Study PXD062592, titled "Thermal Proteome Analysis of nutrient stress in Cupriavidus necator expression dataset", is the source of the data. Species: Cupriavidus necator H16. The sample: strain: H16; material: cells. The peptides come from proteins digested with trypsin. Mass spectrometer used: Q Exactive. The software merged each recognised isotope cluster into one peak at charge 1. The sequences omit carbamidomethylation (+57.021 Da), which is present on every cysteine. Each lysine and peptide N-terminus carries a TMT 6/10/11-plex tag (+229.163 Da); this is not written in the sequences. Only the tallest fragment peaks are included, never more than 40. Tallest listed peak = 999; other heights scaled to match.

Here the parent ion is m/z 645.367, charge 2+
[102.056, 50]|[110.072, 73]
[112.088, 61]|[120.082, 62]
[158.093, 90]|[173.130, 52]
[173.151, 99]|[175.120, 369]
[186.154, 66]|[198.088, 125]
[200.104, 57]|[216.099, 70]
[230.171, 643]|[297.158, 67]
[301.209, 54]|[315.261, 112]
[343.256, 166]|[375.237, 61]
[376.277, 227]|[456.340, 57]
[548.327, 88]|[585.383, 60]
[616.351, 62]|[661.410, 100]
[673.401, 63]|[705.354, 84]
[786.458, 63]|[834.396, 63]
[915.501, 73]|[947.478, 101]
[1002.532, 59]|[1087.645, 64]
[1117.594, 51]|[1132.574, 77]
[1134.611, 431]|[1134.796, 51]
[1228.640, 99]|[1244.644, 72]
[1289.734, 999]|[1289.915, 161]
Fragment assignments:
* 102.056 = immonium E
* 112.088 = immonium R-NH3
* 158.093 = y1-NH3
* 175.120 = y1
* 230.171 = whole tag
* 315.261 = a1
* 343.256 = b1
* 375.237 = y3
* 456.340 = b2
* 585.383 = b3
* 705.354 = y7
* 786.458 = b6
* 834.396 = y8
* 915.501 = b7
* 947.478 = y9
* 1002.532 = b8
* 1289.734 = parent
Possible identities:
1) LIESGGESLR (prob. 99%)
Modifications: only the fixed ones
Monoisotopic mass: 1288.7190 Da
Bonds covered: 7 of 9
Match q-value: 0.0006
Source protein: Poly(3-hydroxyalkanoate) polymerase subunit PhaC (phaC, P23608)
Protein's organism: Cupriavidus necator
Neutral mass: 1288.719 Da
Termini: one end was not made by the enzyme